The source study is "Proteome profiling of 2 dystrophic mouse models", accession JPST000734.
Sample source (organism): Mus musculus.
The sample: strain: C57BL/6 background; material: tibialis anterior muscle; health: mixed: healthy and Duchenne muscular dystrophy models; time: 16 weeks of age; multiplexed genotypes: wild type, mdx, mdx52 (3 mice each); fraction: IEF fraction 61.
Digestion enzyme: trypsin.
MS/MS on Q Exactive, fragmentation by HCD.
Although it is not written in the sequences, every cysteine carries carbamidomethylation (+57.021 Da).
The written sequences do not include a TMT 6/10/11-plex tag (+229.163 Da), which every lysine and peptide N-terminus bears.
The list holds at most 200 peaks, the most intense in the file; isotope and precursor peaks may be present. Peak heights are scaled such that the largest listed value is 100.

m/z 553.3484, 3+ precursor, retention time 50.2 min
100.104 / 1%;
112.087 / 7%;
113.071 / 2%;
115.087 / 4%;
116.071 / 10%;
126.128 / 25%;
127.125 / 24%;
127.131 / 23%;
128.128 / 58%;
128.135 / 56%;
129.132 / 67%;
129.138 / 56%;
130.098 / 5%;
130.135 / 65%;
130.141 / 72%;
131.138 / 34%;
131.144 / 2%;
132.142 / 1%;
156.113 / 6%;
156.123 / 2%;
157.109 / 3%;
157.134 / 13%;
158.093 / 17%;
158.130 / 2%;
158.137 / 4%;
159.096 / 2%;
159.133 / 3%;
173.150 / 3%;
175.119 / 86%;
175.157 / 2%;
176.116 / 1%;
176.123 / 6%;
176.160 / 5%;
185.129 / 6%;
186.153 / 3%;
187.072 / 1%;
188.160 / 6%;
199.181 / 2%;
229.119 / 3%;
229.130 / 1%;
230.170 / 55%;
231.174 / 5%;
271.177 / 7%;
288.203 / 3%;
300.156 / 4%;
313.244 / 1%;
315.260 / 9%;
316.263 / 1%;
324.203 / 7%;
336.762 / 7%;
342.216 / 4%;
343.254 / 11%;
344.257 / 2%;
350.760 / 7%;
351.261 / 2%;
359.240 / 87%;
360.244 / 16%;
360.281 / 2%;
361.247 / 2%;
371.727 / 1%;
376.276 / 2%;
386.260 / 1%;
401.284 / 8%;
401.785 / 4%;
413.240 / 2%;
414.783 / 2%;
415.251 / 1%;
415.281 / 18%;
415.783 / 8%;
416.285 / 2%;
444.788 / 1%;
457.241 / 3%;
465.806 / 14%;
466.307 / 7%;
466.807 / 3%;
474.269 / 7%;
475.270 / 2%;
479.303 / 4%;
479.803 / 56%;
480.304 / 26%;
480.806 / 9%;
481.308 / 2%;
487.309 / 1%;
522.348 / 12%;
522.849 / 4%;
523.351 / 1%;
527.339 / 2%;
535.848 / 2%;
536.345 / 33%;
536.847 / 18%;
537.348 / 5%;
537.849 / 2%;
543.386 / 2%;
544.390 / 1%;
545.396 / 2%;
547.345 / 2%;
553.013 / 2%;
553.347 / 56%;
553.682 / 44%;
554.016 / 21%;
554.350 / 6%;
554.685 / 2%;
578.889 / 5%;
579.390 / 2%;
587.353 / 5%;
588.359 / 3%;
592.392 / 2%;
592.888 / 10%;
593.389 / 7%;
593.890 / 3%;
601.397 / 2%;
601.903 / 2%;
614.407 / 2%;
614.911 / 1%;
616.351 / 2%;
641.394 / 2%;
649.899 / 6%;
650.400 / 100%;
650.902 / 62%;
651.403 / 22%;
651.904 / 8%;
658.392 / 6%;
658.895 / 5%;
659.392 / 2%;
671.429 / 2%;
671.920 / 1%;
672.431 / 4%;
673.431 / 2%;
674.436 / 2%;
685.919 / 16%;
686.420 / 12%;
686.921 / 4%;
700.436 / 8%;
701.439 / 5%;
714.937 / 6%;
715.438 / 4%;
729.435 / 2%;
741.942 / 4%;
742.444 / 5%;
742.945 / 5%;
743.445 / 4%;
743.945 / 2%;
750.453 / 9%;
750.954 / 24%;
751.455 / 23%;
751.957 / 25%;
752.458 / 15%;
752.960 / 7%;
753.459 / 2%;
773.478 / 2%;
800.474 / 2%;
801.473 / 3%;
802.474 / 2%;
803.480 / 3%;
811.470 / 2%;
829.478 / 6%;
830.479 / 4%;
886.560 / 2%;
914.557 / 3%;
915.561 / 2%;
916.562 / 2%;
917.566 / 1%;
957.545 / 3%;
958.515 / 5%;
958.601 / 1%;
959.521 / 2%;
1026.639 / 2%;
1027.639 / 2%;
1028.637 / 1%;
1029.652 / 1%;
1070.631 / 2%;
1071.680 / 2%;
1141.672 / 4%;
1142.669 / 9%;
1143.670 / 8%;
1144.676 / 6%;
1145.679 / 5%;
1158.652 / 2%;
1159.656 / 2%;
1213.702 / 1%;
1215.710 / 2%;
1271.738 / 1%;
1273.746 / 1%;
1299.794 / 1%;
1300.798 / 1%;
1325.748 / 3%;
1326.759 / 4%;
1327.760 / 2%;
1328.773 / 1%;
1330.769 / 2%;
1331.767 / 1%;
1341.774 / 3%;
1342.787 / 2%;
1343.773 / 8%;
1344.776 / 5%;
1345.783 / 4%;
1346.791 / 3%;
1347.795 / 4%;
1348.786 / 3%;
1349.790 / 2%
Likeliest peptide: LKEELIDAIR (very strong, 99%)
PTMs: only the fixed ones; Theoretical neutral mass: 1657.0180 Da; Precursor error: +3.2 ppm; Share of listed intensity explained: 77%; Cleavages seen: 9 of 9; Neutral mass: 1657.023 Da; Order not fixed by the main ion series: none
Fragment ions:
112.087 → imm. R-NH3
126.128 → reporter
127.125 → reporter
127.131 → reporter
128.128 → reporter
128.135 → reporter
129.132 → reporter
129.138 → reporter
130.135 → reporter
130.141 → reporter
131.138 → reporter
131.144 → reporter
132.142 → reporter M+1
157.109 → y1-H2O
157.134 → int AI-CO
158.093 → y1-NH3
158.137 → int AI-CO M+1
159.096 → y1-NH3 M+1
175.119 → y1
176.123 → y1 M+1
185.129 → int AI
187.072 → int DA
229.119 → int ID
230.170 → whole tag
231.174 → whole tag M+1
271.177 → y2-NH3
288.203 → y2
300.156 → int IDA
315.260 → a1
316.263 → a1 M+1
342.216 → y3-NH3
343.254 → b1
344.257 → b1 M+1
350.760 → b2++
351.261 → b2++ M+1
359.240 → y3
360.244 → y3 M+1
361.247 → y3 M+2
413.240 → int LIDA
415.281 → b3++
415.783 → b3++ M+1
416.285 → b3++ M+2
457.241 → y4-NH3
474.269 → y4
475.270 → y4 M+1
479.803 → b4++
480.304 → b4++ M+1
480.806 → b4++ M+2
481.308 → b4++ M+3
487.309 → int KE
527.339 → b5-H2O++
536.345 → b5++
536.847 → b5++ M+1
537.348 → b5++ M+2
537.849 → b5++ M+3
547.345 → prec-H2O+++
553.347 → prec+++
553.682 → prec+++ M+1
554.016 → prec+++ M+2
554.350 → prec+++ M+3
587.353 → y5
588.359 → y5 M+1
592.888 → b6++
593.389 → b6++ M+1
593.890 → b6++ M+2
616.351 → int KEE
641.394 → b7-H2O++
650.400 → b7++
650.902 → b7++ M+1
651.403 → b7++ M+2
651.904 → b7++ M+3
658.392 → y9++
658.895 → y9++ M+1
659.392 → y9++ M+2
685.919 → b8++
686.420 → b8++ M+1
686.921 → b8++ M+2
700.436 → y6
701.439 → y6 M+1
729.435 → int KEEL
811.470 → y7-H2O
829.478 → y7
830.479 → y7 M+1
958.515 → y8
958.601 → b4
959.521 → y8 M+1
1071.680 → b5
1299.794 → b7
1300.798 → b7 M+1